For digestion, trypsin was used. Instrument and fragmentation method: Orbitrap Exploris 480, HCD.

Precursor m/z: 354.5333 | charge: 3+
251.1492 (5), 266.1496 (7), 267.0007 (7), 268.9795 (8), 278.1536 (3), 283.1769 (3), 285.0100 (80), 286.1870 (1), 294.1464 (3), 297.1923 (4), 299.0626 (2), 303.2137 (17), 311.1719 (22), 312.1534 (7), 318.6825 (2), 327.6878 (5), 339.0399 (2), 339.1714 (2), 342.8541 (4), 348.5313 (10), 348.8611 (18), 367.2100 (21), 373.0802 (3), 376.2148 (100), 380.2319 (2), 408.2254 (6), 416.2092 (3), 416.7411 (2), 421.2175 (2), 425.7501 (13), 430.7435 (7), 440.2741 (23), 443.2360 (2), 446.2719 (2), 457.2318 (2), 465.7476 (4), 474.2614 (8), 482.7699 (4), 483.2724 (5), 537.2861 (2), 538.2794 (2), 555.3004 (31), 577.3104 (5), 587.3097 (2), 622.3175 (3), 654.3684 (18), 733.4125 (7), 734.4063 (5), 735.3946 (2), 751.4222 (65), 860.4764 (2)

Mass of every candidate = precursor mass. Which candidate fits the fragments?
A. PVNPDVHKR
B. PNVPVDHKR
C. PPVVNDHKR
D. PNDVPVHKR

B. The b and y ions that match come to 10 for A, 13 for B, 6 for C and 5 for D.

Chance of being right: 0.99
Peak assignments:
376.21,y6²⁺
751.42,y6
555.30,y4
440.27,y3
311.17,b3
367.21,y6-H2O²⁺
348.86,p-NH3³⁺
654.37,y5
303.21,y2
425.75,y7²⁺
348.53,p-H2O³⁺
474.26,y8-NH3²⁺
312.15,internal PVD
733.41,y6-H2O
408.23,b4
577.31,internal PVDHK
327.69,y5²⁺
482.77,y8²⁺
283.18,a3
278.15,y4²⁺
622.32,b6
294.15,b3-NH3
380.23,a4
318.68,y5-H2O²⁺
416.74,y7-H2O²⁺
538.28,y4-NH3
537.29,y4-H2O
286.19,y2-NH3